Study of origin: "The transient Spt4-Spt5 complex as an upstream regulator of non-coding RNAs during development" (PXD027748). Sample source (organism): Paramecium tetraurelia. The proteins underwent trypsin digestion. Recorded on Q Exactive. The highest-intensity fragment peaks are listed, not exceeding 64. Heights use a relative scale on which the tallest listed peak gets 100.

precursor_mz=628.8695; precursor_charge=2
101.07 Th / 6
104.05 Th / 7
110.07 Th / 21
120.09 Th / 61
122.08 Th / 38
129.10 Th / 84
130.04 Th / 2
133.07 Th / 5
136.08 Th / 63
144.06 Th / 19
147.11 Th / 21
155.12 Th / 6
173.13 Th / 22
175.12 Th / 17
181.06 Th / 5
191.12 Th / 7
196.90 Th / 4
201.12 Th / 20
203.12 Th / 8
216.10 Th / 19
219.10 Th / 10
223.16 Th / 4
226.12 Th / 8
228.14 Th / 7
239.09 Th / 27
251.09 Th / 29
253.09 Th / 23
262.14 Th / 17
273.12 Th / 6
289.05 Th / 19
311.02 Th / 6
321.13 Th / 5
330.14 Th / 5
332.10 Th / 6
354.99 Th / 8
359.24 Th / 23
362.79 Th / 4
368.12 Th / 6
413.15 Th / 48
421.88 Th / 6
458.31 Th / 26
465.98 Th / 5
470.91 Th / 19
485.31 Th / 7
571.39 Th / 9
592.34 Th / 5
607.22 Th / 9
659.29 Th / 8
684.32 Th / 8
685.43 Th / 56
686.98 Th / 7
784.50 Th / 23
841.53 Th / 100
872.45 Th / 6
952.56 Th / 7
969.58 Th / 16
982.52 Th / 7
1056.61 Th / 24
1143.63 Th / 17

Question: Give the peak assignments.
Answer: 175.12 y1 | 359.24 y3 | 458.31 y4 | 571.39 y5 | 685.43 y6 | 784.50 y7 | 841.53 y8 | 969.58 y9 | 1056.61 y10 | 1143.63 y11 | 201.12 b2 | 952.56 y9-17 | 173.13 a2 | 273.12 int SQG | 101.07 Imm-Q

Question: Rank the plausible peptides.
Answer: LSSQGVNLVALR
Estimated confidence: 0.99

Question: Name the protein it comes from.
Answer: D-lactate dehydrogenase (GSPATT00008304001, A0CM08), residues 83 to 94.